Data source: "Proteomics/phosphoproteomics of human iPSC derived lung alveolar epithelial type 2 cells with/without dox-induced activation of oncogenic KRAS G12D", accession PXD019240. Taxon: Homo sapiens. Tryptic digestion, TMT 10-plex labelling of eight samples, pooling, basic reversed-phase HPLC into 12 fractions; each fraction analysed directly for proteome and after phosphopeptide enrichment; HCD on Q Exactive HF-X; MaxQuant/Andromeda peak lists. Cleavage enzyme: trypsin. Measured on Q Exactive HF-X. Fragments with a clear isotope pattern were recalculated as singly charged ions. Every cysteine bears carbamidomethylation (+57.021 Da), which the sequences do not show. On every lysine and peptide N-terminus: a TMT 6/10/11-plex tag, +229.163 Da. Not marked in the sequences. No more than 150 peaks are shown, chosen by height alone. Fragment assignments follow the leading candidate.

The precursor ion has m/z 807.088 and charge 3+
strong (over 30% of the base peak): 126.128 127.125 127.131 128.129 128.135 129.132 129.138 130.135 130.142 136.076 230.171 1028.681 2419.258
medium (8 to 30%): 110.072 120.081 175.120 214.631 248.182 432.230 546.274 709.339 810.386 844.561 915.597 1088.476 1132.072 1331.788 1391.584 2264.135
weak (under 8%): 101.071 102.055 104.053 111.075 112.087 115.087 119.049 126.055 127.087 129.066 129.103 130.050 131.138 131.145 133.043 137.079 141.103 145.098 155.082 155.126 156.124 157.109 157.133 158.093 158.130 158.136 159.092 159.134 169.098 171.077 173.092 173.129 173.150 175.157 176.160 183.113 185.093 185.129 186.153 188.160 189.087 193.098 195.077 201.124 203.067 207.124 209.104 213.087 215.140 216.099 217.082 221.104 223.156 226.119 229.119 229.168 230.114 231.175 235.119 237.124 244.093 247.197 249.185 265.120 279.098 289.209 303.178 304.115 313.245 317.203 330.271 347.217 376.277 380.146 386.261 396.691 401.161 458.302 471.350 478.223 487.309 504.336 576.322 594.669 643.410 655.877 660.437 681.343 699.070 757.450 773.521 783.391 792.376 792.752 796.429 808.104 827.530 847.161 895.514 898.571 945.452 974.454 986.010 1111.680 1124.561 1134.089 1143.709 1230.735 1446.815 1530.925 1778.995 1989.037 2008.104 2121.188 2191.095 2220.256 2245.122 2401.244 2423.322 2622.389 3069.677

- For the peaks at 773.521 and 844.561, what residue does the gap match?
  The residue mass of alanine (A) is 71.037, which matches the gap of 71.040.

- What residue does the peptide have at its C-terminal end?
  Residue: arginine (R).

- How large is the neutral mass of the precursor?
  Result 2418.242 Da; calc: (m/z − 1.00728) × 3.

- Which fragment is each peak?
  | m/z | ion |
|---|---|
| 175.120 | y1 +R |
| 303.178 | y2 +Q |
| 660.437 | y3 +K |
| 773.521 | y4 +I |
| 844.561 | y5 +A |
| 915.597 | y6 +A |
| 458.302 | y6^2 |
| 1028.681 | y7 +L |
| 1143.709 | y8 +D |
| 1230.735 | y9 +S |
| 1331.788 | y10 +T |
| 1446.815 | y11 +D |
| 317.203 | b1 +S |
| 432.230 | b2 +D |
| 546.274 | b4 +GG |
| 709.339 | b5 +Y |
| 810.386 | b6 +T |
| 1088.476 | b8 +YD |
| 1391.584 | b11 +TSD |
| 157.109 | y1-H2O |
| 158.093 | y1-NH3 |
| 643.410 | y3-NH3 |
| 827.530 | y5-NH3 |
| 898.571 | y6-NH3 |
| 986.010 | y16-NH3^2 |
| 792.376 | b6-H2O |
| 289.209 | a1 |
| 681.343 | a5 |
| 2419.258 | precursor |
| 304.115 | int DTS |
| 380.146 | int TYD |
| 101.071 | imm(Q) |
| 112.087 | imm(R-NH3) |
| 136.076 | imm(Y) |
| 230.171 | whole tag |
| 126.128 | reporter |
| 127.125 | reporter |
| 127.131 | reporter |
| 128.129 | reporter |
| 128.135 | reporter |
| 129.132 | reporter |
| 129.138 | reporter |
| 130.135 | reporter |
| 130.142 | reporter |
| 131.138 | reporter |
| 131.145 | reporter |
| 137.079 | imm(Y) 13C |
| 231.175 | whole tag 13C |

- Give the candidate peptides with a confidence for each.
    SDGGYTYDTSDLAAIKQR: 0.99

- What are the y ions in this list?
  y1, y2, y3, y4, y5, y6, y7, y8, y9, y10 and y11.

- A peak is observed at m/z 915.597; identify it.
  The peak at m/z 915.597 is y6: the last 6 residues (AAIKQR), charge 1+.